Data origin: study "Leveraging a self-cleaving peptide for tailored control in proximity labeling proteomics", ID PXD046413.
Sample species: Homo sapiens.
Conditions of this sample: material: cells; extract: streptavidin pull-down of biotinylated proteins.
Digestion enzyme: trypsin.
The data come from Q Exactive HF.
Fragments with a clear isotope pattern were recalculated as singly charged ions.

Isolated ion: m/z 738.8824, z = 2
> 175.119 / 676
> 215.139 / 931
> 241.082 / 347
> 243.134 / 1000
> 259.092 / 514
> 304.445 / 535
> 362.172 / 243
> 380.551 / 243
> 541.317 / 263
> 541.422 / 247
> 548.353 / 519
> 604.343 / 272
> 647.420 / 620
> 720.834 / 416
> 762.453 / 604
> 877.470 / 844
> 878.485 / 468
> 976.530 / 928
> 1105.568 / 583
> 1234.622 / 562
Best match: LEEEVDDVFLIR - secure
Modified residues: none
Precursor mass error: -0.4 ppm
Explained intensity: 77%
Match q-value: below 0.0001
From protein: G-rich sequence factor 1 (GRSF1, Q12849)
Marked peaks: y1 at 175.12, a2 at 215.14, int EE-H2O at 241.08, b2 at 243.13, int EE at 259.09, int DVF at 362.17, y4 at 548.35, y5 at 647.42, y6 at 762.45, y7 at 877.47, y8 at 976.53, y9 at 1105.57, y10 at 1234.62